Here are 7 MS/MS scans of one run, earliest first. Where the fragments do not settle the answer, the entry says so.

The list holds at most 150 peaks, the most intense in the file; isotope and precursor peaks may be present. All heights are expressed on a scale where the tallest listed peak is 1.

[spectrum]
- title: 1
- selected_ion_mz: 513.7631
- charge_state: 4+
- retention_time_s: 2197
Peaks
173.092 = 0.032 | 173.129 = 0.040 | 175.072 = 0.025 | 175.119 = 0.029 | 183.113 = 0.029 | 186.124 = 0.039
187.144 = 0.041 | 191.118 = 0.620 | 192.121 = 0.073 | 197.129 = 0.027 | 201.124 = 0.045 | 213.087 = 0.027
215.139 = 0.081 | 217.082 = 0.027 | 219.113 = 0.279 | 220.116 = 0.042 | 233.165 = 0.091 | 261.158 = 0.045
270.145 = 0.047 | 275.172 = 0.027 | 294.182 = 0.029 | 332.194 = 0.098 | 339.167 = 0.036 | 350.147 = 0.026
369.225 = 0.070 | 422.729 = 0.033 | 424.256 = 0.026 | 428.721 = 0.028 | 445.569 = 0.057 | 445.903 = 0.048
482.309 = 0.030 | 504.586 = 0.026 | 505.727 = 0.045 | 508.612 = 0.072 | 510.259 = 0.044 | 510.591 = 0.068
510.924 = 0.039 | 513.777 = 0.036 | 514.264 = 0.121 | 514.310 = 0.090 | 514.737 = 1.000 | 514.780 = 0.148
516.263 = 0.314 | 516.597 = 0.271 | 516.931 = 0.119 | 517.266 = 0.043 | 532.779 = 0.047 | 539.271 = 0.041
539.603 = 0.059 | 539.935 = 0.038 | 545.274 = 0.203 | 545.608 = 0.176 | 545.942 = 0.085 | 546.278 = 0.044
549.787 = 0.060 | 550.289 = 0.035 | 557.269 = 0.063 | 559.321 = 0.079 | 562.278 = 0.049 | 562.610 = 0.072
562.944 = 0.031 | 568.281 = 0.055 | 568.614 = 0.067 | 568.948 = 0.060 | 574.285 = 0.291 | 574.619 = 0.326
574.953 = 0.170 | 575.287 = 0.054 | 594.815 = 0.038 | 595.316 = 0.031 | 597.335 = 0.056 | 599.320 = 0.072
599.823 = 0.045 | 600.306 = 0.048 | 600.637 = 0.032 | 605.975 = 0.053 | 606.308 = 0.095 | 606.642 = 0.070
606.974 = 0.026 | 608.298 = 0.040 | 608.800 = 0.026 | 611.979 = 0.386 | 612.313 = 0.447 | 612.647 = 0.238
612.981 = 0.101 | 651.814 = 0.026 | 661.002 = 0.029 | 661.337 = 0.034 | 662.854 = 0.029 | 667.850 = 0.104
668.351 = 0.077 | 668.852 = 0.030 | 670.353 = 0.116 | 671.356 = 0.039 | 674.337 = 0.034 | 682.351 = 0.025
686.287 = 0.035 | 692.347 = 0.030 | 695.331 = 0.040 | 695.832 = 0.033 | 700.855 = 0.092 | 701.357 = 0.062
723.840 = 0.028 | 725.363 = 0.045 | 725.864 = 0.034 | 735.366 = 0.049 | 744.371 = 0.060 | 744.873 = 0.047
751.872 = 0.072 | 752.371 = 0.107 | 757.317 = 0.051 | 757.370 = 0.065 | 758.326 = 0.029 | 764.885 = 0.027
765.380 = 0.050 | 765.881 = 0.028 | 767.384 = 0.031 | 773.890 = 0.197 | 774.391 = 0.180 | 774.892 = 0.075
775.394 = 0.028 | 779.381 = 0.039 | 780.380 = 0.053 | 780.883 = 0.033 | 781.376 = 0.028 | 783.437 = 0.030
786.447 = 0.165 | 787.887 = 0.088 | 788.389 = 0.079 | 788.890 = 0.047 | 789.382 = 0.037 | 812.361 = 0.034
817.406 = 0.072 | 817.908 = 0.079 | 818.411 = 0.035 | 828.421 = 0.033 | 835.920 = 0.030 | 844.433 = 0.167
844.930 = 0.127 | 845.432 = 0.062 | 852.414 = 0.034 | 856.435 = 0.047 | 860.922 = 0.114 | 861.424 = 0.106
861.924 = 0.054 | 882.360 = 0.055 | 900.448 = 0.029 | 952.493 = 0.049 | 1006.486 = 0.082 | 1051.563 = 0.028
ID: AFLSSPDHVNRPINGN(deam)GKQ
Confidence in the match: about even, 50%
Next best: AFLSSPDHVNRPIN(deam)GNGKQ, about even, 45%
The doubt is over which residue is modified.
Ions assigned, assuming the first:
| m/z | ion |
|---|---|
| 173.129 | int. LS-CO |
| 175.072 | int. SS |
| 183.113 | int. LS-H2O |
| 186.124 | int. GK |
| 191.118 | a2 |
| 192.121 | a2 isotope |
| 201.124 | int. LS |
| 213.087 | int. PD |
| 219.113 | b2 |
| 220.116 | b2 isotope |
| 233.165 | int. FL-CO |
| 261.158 | int. FL |
| 275.172 | y2 |
| 332.194 | b3 |
| 350.147 | int. PDH |
| 445.569 | y12+++ |
| 445.903 | y12+++ isotope |
| 516.263 | y14+++ |
| 516.597 | y14+++ isotope |
| 516.931 | y14+++ 2nd isotope |
| 517.266 | y14+++ 3rd isotope |
| 545.274 | y15+++ |
| 545.608 | y15+++ isotope |
| 545.942 | y15+++ 2nd isotope |
| 546.278 | y15+++ 3rd isotope |
| 549.787 | y10++ |
| 550.289 | y10++ isotope |
| 574.285 | b16+++ |
| 574.619 | b16+++ isotope |
| 574.953 | b16+++ 2nd isotope |
| 575.287 | b16+++ 3rd isotope |
| 599.320 | y11++ |
| 599.823 | y11++ isotope |
| 611.979 | y17+++ |
| 612.313 | y17+++ isotope |
| 612.647 | y17+++ 2nd isotope |
| 612.981 | y17+++ 3rd isotope |
| 661.002 | y18+++ |
| 661.337 | y18+++ isotope |
| 667.850 | y12++ |
| 668.351 | y12++ isotope |
| 668.852 | y12++ 2nd isotope |
| 725.363 | y13++ |
| 725.864 | y13++ isotope |
| 764.885 | y14-H2O++ |
| 765.380 | y14-NH3++ |
| 765.881 | y14-NH3++ isotope |
| 773.890 | y14++ |
| 774.391 | y14++ isotope |
| 774.892 | y14++ 2nd isotope |
| 775.394 | y14++ 3rd isotope |
| 817.406 | y15++ |
| 817.908 | y15++ isotope |
| 818.411 | y15++ 2nd isotope |
| 828.421 | y8 |
| 852.414 | b16-NH3++ |
| 860.922 | b16++ |
| 861.424 | b16++ isotope |
| 861.924 | b16++ 2nd isotope |

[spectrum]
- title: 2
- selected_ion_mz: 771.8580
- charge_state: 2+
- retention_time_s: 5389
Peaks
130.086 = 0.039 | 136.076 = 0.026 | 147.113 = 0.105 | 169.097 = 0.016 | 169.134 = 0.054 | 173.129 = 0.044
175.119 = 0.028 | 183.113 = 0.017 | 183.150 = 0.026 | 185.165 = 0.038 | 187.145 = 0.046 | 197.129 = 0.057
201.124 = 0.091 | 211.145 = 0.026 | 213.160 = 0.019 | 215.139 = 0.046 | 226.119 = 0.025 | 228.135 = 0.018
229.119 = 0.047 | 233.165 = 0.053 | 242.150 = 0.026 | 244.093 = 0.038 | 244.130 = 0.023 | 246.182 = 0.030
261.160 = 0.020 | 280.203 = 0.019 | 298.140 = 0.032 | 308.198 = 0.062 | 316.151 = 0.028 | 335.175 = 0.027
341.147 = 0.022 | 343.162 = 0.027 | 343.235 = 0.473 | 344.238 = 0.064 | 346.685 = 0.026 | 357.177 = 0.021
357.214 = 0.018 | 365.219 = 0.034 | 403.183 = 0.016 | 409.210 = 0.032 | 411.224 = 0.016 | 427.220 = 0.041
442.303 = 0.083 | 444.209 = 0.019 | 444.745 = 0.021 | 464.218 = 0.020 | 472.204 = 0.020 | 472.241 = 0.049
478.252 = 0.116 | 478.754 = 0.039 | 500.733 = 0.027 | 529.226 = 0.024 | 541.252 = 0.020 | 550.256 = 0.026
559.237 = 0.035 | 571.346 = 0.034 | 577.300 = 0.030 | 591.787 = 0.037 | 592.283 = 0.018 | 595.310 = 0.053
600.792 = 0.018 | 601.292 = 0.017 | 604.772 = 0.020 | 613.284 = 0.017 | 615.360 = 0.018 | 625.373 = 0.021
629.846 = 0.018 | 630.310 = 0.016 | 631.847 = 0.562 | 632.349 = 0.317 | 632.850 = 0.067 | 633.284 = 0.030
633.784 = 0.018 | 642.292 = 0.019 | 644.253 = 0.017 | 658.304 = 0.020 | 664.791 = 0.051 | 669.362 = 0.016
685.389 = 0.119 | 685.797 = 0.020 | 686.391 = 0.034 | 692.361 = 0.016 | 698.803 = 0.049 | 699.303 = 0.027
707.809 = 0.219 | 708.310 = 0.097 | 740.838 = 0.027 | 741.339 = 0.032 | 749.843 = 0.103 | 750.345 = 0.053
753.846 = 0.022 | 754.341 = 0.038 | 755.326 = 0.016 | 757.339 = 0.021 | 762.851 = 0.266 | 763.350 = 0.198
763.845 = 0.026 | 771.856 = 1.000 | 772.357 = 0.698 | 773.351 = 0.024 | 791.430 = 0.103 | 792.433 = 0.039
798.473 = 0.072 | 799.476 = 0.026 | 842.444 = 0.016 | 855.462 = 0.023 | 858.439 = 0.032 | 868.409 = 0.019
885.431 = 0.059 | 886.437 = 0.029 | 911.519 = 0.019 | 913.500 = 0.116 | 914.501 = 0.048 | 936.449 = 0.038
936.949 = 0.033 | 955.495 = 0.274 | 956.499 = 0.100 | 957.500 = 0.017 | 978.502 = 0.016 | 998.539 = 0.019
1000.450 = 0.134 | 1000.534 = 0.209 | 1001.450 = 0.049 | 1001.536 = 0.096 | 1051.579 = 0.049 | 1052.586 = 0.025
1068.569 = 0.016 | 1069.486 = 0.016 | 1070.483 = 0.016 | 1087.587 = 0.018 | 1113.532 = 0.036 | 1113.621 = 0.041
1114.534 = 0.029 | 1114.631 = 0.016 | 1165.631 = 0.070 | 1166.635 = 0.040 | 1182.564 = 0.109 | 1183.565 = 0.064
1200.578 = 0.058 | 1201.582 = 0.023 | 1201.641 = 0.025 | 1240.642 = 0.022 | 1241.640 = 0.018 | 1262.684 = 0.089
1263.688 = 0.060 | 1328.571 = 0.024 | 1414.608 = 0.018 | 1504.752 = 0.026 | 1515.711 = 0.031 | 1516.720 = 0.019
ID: TLNDELEIIEGMK + a calcium ion in place of two protons (+37.947 Da) (site open)
Confidence in the match: about even, 40%
Ions assigned:
| m/z | ion |
|---|---|
| 130.086 | y1-NH3 |
| 147.113 | y1 |
| 187.145 | a2 |
| 197.129 | b2-H2O |
| 215.139 | b2 |
| 335.175 | y3 |
| 444.209 | b4 |
| 464.218 | y4 |
| 541.252 | y9-H2O++ |
| 550.256 | y9++ |
| 577.300 | y5 |
| 664.791 | y11++ |
| 762.851 | p-H2O++ |
| 763.350 | p-H2O++ isotope |
| 763.845 | p-H2O++ 2nd isotope |
| 771.856 | p++ |
| 772.357 | p++ isotope |
| 1328.571 | y11 |

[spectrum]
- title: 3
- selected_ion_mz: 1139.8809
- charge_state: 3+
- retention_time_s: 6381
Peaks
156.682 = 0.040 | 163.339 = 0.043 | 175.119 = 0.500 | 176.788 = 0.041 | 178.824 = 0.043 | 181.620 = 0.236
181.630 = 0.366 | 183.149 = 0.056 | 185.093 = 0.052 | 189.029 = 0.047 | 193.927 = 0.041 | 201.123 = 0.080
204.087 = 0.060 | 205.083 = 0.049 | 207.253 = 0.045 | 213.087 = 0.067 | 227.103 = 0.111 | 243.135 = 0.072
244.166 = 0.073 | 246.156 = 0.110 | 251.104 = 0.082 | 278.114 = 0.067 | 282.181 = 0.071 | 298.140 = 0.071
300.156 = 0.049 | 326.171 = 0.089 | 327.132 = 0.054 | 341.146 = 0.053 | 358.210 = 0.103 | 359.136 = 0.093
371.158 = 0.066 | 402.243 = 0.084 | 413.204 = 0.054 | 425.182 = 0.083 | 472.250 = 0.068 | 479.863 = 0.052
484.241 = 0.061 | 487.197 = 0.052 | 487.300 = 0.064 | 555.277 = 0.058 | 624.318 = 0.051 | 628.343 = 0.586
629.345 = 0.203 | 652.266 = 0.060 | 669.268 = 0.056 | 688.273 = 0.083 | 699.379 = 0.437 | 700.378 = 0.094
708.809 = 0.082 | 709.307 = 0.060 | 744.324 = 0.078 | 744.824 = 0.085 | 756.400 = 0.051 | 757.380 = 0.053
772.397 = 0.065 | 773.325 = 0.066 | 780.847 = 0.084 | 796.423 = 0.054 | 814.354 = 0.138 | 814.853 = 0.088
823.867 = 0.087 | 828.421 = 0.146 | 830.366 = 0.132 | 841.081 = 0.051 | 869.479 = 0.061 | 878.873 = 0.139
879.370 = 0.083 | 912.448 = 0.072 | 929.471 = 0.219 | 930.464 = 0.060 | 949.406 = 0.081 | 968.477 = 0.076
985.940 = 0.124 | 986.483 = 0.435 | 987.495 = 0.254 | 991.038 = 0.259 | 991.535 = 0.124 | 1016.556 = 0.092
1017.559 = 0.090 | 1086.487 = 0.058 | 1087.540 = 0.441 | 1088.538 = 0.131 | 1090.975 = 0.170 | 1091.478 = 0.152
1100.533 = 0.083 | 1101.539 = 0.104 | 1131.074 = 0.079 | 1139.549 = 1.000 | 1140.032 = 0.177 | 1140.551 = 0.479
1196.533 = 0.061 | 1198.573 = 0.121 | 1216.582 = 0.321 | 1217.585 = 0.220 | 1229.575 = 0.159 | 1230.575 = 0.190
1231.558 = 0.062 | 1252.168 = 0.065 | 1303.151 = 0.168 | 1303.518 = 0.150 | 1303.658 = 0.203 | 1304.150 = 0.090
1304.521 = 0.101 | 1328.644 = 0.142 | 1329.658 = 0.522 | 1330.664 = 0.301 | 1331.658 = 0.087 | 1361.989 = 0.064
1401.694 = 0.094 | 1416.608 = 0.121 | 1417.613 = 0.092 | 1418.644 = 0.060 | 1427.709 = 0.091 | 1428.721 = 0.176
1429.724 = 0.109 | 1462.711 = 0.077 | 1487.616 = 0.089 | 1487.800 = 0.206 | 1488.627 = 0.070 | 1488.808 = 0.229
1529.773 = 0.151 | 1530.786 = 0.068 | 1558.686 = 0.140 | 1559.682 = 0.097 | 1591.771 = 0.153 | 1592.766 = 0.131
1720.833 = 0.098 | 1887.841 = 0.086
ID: DAGSDRIDWGDDIAASEITVLETGTEAPEGVAR picked at isotope +1
Confidence in the match: almost certain, 99%
Modifications: none
Molecular formula: C143H226N40O57
Bonds covered: 18 of 32
Ions assigned:
| m/z | ion |
|---|---|
| 175.119 | y1 |
| 201.123 | int. TV |
| 227.103 | int. PE |
| 243.135 | int. EI |
| 246.156 | y2 |
| 298.140 | int. EAP |
| 300.156 | int. DIA |
| 359.136 | int. DWG |
| 402.243 | y4 |
| 472.250 | int. SDRI |
| 628.343 | y6 |
| 629.345 | y6 isotope |
| 652.266 | b12++ |
| 699.379 | y7 |
| 700.378 | y7 isotope |
| 708.809 | b13++ |
| 709.307 | b13++ isotope |
| 744.324 | b14++ |
| 744.824 | b14++ isotope |
| 814.354 | b16-H2O++ |
| 814.853 | b16-H2O++ isotope |
| 828.421 | y8 |
| 830.366 | b8 |
| 878.873 | b17-H2O++ |
| 879.370 | b17-H2O++ isotope |
| 912.448 | y9-NH3 |
| 929.471 | y9 |
| 968.477 | y10-H2O |
| 985.940 | b19-H2O++ |
| 986.483 | y10 |
| 987.495 | y10 isotope |
| 1087.540 | y11 |
| 1088.538 | y11 isotope |
| 1139.549 | p+++ |
| 1198.573 | y12-H2O |
| 1216.582 | y12 |
| 1217.585 | y12 isotope |
| 1303.518 | b12 |
| 1304.521 | b12 isotope |
| 1329.658 | y13 |
| 1330.664 | y13 isotope |
| 1331.658 | y13 2nd isotope |
| 1416.608 | b13 |
| 1417.613 | b13 isotope |
| 1428.721 | y14 |
| 1429.724 | y14 isotope |
| 1529.773 | y15 |
| 1530.786 | y15 isotope |
| 1558.686 | b15 |
| 1559.682 | b15 isotope |
| 1887.841 | b18 |

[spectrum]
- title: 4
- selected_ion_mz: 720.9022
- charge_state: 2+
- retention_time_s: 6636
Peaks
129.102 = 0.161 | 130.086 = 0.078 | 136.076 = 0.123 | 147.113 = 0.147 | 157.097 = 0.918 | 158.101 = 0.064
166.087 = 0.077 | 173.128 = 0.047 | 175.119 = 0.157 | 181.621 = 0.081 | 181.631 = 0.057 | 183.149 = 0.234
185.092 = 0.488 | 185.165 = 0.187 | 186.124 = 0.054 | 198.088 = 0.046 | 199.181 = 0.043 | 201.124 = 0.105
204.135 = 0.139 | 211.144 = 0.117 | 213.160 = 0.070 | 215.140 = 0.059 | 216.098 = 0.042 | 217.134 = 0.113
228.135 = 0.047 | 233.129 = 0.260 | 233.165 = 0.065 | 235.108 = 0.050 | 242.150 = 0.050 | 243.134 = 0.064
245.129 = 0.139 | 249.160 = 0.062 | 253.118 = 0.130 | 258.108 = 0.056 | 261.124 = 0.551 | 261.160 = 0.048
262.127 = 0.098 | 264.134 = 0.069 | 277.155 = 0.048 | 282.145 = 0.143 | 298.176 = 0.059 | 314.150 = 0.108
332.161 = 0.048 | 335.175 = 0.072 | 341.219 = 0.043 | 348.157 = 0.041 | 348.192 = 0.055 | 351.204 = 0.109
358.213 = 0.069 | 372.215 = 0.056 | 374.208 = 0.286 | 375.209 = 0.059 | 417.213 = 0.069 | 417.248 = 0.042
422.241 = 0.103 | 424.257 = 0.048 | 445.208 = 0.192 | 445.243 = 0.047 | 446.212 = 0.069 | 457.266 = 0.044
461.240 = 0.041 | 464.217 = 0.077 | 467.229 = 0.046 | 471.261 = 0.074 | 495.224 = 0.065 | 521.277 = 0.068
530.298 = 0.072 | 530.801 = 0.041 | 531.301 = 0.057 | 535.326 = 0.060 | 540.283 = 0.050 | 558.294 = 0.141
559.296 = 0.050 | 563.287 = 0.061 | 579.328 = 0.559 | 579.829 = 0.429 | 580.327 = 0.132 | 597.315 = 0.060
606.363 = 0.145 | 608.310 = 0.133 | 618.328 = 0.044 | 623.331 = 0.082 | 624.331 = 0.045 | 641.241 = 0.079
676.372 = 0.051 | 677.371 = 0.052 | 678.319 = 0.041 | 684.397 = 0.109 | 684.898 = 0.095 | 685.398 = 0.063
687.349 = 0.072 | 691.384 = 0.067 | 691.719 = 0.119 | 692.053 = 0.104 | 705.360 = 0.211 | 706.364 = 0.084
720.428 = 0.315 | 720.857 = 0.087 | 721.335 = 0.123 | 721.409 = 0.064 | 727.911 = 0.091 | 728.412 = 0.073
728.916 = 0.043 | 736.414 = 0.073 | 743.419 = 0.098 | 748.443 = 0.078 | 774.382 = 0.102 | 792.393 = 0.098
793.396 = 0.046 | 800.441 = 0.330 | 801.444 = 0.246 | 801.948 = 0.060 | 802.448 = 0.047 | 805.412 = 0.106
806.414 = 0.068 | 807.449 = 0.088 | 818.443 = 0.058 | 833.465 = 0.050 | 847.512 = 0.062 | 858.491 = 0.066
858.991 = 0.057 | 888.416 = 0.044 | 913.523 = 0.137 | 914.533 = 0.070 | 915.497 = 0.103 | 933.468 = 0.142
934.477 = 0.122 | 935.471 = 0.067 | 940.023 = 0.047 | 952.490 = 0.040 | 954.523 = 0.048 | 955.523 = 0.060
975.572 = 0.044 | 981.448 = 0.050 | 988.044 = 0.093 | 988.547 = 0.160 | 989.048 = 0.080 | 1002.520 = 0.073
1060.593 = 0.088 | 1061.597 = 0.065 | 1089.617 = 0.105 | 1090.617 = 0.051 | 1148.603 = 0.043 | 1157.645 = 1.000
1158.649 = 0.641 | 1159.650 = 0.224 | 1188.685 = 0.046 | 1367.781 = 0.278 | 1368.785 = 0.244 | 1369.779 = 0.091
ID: IPPPVIMVQNVSF
Confidence in the match: highly likely, 85%
Modifications: none
Molecular formula: C68H109N15O17S
Bonds covered: 7 of 12
Specificity: one end was not made by the enzyme
Ions assigned:
| m/z | ion |
|---|---|
| 166.087 | y1 |
| 183.149 | a2 |
| 211.144 | b2 |
| 235.108 | y2-H2O |
| 253.118 | y2 |
| 748.443 | b7 |
| 847.512 | b8 |
| 975.572 | b9 |
| 1089.617 | b10 |
| 1090.617 | b10 isotope |
| 1188.685 | b11 |

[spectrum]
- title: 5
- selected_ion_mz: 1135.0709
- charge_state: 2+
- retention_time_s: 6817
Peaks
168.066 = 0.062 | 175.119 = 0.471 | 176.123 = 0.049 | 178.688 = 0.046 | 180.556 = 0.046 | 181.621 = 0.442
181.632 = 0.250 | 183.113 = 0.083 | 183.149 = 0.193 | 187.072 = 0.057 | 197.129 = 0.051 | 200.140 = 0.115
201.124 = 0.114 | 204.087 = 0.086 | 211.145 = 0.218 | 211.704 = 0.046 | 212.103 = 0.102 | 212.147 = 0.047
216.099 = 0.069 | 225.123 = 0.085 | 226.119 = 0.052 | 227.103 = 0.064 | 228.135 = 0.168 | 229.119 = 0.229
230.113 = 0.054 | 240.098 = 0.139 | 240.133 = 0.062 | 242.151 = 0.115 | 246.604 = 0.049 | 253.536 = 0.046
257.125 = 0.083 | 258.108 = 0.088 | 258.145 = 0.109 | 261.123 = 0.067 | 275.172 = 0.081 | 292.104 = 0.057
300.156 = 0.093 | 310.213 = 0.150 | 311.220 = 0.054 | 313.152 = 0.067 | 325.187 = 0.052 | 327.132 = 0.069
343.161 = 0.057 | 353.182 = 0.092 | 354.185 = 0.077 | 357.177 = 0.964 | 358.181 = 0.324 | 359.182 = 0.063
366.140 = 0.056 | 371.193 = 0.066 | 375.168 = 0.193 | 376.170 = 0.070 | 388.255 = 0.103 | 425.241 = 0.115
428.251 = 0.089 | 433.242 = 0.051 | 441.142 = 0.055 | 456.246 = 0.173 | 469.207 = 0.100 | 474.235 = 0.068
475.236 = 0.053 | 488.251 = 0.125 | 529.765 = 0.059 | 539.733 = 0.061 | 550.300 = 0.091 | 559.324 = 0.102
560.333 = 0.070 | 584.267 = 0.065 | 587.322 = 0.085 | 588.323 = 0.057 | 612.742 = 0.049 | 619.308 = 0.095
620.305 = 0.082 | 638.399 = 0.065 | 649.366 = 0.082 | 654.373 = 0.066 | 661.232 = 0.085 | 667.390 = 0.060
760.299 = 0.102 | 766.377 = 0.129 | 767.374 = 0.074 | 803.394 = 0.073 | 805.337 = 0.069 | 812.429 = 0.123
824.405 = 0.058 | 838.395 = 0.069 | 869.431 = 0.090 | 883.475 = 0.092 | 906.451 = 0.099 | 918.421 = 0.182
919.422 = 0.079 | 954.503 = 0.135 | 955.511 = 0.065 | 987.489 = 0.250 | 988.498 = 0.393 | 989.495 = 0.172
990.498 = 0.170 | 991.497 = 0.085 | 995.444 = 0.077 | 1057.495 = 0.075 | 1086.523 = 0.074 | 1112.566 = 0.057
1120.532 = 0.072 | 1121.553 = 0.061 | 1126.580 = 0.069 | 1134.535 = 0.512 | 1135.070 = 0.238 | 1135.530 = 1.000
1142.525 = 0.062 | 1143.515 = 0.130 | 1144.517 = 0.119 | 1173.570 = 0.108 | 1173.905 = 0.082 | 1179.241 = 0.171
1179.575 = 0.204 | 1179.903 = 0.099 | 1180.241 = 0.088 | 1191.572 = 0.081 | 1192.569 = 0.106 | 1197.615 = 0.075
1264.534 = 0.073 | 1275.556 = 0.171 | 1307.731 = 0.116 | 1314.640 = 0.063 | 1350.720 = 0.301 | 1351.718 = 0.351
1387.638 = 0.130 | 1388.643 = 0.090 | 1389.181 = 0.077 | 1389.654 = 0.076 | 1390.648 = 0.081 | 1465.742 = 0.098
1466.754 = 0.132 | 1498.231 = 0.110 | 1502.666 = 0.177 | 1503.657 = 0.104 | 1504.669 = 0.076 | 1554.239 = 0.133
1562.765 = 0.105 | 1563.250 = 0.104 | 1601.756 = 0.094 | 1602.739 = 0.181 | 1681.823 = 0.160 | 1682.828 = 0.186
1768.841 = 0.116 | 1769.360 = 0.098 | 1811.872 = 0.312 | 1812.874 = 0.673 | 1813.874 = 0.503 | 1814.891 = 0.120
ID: LPYNVSEDPWLAAYNFLQK picked at isotope +1
Confidence in the match: almost certain, 99%
Modifications: none
Molecular formula: C108H154N24O30
Bonds covered: 11 of 18
Ions assigned:
| m/z | ion |
|---|---|
| 183.149 | a2 |
| 211.145 | b2 |
| 212.147 | b2 isotope |
| 258.145 | y2-NH3 |
| 275.172 | y2 |
| 388.255 | y3 |
| 488.251 | b4 |
| 559.324 | a5 |
| 560.333 | a5 isotope |
| 587.322 | b5 |
| 588.323 | b5 isotope |
| 649.366 | y5 |
| 803.394 | b7 |
| 812.429 | y6 |
| 883.475 | y7 |
| 918.421 | b8 |
| 919.422 | b8 isotope |
| 954.503 | y8 |
| 955.511 | y8 isotope |
| 1314.640 | b11 |
| 1350.720 | y11 |
| 1351.718 | y11 isotope |
| 1465.742 | y12 |
| 1466.754 | y12 isotope |
| 1601.756 | b14-H2O |
| 1602.739 | b14-NH3 |
| 1681.823 | y14 |
| 1682.828 | y14 isotope |

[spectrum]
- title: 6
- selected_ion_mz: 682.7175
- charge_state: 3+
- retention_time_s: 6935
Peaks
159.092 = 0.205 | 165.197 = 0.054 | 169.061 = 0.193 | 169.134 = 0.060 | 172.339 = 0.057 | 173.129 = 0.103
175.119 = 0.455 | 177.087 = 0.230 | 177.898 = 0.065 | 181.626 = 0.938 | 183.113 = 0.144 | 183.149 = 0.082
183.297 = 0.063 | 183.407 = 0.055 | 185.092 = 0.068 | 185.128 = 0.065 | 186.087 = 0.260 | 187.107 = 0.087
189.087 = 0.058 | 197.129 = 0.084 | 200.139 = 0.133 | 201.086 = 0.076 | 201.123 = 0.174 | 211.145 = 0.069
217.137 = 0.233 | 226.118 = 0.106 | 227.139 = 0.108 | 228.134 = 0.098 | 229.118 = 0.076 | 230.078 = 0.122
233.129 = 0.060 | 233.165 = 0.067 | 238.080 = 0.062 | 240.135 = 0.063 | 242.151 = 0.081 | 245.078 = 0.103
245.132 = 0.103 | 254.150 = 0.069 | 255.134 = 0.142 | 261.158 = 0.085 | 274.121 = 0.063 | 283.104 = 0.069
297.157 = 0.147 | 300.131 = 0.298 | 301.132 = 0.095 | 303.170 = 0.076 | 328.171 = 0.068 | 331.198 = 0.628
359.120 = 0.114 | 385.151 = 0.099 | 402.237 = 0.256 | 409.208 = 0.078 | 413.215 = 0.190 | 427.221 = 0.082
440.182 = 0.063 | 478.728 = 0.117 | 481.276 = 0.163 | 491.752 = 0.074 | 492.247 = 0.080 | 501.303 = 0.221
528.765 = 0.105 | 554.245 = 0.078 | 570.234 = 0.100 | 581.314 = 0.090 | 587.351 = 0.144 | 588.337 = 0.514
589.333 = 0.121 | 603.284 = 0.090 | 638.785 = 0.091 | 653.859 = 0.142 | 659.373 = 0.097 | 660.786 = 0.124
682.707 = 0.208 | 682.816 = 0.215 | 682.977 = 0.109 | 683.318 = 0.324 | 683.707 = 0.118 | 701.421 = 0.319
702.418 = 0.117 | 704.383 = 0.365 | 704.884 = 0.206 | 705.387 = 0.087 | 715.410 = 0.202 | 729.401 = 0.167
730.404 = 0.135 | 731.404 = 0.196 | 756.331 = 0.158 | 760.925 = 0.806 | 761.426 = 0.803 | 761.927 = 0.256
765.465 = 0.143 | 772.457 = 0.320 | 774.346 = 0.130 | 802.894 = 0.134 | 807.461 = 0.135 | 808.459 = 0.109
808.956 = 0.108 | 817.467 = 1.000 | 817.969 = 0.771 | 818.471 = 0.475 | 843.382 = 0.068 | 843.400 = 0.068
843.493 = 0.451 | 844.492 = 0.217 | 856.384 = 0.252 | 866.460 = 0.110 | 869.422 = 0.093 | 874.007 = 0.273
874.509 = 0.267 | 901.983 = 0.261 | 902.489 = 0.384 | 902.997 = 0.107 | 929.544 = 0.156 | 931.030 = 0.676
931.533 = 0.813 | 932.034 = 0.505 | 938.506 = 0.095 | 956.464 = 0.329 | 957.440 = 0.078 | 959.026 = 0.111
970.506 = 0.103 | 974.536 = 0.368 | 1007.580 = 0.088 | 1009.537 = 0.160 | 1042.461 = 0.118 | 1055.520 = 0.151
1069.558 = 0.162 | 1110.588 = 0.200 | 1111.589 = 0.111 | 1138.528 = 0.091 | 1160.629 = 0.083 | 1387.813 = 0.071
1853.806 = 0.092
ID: not identified

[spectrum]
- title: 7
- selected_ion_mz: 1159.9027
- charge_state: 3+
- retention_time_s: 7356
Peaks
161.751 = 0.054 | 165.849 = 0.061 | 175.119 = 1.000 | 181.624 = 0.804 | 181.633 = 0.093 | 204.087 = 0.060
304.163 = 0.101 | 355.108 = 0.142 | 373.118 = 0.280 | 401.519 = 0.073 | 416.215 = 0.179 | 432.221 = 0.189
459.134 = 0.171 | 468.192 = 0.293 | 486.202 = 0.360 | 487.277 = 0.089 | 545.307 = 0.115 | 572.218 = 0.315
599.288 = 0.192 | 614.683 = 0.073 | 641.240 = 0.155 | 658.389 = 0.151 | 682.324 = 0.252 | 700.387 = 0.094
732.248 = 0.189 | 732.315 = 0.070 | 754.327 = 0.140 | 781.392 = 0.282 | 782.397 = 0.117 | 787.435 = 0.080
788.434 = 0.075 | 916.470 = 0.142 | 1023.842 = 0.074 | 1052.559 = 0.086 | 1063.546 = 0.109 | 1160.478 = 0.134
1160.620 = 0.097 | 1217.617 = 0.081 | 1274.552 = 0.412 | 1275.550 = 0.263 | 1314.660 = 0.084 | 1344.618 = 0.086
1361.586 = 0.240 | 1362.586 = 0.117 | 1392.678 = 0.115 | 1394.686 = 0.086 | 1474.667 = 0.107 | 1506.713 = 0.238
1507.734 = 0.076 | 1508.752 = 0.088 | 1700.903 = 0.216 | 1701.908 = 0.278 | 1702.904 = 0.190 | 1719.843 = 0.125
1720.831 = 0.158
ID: C(cam)Q(-nh3)TLLTVLQTSGTGSEVGGVNSNQFEELLQER
Confidence in the match: about even, 40%
Ions assigned:
| m/z | ion |
|---|---|
| 175.119 | y1 |
| 304.163 | y2 |
| 355.108 | b3-H2O |
| 373.118 | b3 |
| 432.221 | y3 |
| 468.192 | b4-H2O |
| 486.202 | b4 |
| 545.307 | y4 |
| 599.288 | b5 |
| 658.389 | y5 |
| 682.324 | b6-H2O |
| 781.392 | b7-H2O |
| 782.397 | b7-H2O isotope |
| 787.435 | y6 |
| 788.434 | y6 isotope |
| 916.470 | y7 |
| 1063.546 | y8 |
| 1392.678 | y11 |
| 1506.713 | y12 |
| 1719.843 | y15 |

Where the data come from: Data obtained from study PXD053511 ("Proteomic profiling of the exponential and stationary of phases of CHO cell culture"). The analysed material came from Cricetulus griseus. Conditions of this sample: strain: CHO-K1GS (non-antibody producing); material: cell pellet; medium: CD FortiCHO with 4 mM L-glutamine; treatment: cycloheximide before harvest; dose: 100 µg/ml for 5 min; time: 96 h (exponential phase). The protein sample was treated with trypsin for digestion. Measured on Orbitrap Eclipse (HCD).